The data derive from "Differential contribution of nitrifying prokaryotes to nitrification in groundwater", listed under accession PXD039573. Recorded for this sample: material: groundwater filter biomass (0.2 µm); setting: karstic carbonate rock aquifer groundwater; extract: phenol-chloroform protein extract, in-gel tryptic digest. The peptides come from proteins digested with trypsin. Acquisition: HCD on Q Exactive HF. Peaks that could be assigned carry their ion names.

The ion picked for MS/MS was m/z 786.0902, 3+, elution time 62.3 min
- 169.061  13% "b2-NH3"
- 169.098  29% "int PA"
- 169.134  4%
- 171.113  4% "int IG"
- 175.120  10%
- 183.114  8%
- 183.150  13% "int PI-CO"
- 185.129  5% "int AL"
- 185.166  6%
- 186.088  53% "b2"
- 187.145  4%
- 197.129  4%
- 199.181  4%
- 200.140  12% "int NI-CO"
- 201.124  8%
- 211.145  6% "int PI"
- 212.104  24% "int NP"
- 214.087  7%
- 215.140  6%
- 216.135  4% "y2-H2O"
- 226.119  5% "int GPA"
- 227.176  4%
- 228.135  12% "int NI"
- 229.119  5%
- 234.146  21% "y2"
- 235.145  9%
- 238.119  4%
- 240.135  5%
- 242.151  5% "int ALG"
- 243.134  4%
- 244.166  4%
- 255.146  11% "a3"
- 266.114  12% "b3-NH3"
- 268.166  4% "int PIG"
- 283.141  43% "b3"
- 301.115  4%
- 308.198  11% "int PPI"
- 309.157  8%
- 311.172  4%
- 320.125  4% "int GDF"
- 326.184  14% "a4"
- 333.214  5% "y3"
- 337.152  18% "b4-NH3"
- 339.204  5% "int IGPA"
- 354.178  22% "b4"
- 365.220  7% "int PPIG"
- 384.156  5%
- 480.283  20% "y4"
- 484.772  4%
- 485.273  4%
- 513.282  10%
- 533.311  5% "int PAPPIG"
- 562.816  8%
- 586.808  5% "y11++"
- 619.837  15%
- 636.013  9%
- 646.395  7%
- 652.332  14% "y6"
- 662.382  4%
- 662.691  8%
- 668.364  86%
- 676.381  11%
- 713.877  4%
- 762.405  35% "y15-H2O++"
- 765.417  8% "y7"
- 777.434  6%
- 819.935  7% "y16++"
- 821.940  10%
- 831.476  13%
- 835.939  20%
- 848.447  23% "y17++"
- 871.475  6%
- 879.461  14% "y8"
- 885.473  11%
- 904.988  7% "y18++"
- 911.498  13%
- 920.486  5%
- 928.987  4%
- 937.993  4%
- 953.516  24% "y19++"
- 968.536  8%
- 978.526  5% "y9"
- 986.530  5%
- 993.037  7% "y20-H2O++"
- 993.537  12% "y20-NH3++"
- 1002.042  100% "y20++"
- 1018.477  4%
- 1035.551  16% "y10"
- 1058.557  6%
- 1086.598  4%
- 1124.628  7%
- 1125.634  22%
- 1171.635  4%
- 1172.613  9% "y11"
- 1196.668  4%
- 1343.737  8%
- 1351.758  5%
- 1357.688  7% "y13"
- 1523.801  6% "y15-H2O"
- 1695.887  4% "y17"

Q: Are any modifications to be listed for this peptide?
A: No, none.

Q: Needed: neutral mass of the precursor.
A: By the relation M = (m/z − 1.00728) × 3, M is 2355.249 Da.

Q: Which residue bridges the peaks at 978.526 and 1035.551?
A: The match is glycine (G): gap 57.025, residue mass 57.021.

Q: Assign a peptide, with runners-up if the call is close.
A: ANPAPPIGPALGQHGVNIGDFVSK
Confidence: 99%

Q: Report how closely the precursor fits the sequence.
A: Against the calculated m/z of 786.0851, the error is +6.5 ppm.

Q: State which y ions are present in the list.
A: y2, y3, y4, y6, y7, y8, y9, y10, y11, y13, y16, y17, y18, y19 and y20.

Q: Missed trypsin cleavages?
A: No, none.

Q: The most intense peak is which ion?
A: The signal at m/z 1002.042 corresponds to y20++, namely the last 20 residues (PPIGPALGQHGVNIGDFVSK), charge 2+.